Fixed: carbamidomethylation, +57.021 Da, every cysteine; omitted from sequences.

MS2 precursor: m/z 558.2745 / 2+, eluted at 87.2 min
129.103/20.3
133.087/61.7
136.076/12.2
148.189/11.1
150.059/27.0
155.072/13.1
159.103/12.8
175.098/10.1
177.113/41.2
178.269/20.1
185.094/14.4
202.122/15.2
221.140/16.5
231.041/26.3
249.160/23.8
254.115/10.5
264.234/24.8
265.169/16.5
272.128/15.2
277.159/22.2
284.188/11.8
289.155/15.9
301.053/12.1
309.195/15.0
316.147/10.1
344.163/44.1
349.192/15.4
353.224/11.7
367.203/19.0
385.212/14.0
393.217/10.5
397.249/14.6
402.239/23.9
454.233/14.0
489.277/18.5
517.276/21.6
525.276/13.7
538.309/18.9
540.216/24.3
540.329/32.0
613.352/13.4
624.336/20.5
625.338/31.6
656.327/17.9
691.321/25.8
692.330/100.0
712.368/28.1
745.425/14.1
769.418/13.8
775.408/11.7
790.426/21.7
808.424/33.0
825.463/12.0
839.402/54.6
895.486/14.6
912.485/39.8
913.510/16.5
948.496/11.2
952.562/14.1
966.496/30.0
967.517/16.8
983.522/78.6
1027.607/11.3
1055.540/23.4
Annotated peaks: 136.08 (imm Y) | 150.06 (y1) | 249.16 (a2) | 277.16 (b2) | 385.21 (internal-PSSI) | 538.31 (c4) | 625.34 (c5) | 692.33 (y7) | 712.37 (c6) | 790.43 (b7-H2O) | 808.42 (b7) | 825.46 (c7) | 839.40 (y8) | 912.49 (c8) | 948.50 (b9-H2O) | 966.50 (b9) | 983.52 (c9)
Putative IDs:
1. YIFPSSISAM, 99%
Modifications: none; Chemical formula: C52H78N10O15S; Monoisotopic mass: 1114.5369 Da; Mass error: -2.2 ppm; Cleavages seen: 8 of 9; Protein: ER membrane protein complex subunit 1 (EMC1, Q8N766); Location: 838-847; Observed mass: 1114.534 Da; Stretches of unproven order: Y1-I2

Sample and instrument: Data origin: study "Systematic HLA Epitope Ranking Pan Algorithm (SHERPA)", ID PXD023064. This sample is of Homo sapiens origin. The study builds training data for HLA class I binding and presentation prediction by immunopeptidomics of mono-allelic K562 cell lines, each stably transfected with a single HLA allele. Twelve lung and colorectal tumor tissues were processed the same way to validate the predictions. No protease step here; the peptides were measured undigested. Instrument: Orbitrap Fusion Lumos, EThcD.